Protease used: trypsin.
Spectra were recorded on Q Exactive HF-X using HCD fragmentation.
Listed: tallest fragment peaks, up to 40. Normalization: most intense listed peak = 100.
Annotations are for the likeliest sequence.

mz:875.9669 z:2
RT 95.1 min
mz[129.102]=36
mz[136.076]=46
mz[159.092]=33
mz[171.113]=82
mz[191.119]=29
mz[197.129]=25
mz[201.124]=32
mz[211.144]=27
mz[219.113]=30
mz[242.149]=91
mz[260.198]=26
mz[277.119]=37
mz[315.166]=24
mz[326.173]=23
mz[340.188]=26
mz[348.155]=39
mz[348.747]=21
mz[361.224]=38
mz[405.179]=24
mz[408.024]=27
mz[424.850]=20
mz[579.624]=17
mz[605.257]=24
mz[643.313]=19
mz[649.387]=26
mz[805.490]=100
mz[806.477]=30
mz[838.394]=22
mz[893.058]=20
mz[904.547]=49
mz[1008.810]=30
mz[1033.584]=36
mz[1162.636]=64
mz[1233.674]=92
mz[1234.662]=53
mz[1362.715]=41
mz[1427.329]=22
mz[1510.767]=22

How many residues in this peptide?
16 residues long.

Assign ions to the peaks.
- 129.102: y1-H2O
- 171.113: b2
- 191.119: internal AF-CO
- 219.113: internal AF
- 242.149: b3
- 260.198: y2
- 277.119: internal FE
- 348.155: internal AFE
- 405.179: internal GAFE
- 649.387: y5
- 805.490: y7
- 904.547: y8
- 1033.584: y9
- 1162.636: y10
- 1233.674: y11
- 1362.715: y12

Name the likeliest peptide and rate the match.
IGAFEAEEVGVEFLLK
Chance of being right: 99%

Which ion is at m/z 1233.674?
The ion y11 gives the peak at m/z 1233.674; it corresponds to the last 11 residues (AEEVGVEFLLK), charge 1+.

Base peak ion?
m/z 805.490 is labelled y7, which refers to the last 7 residues (GVEFLLK), charge 1+.

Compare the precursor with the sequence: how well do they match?
Compared with the calculated m/z (875.9667), the error amounts to +0.2 ppm.

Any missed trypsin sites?
There are none.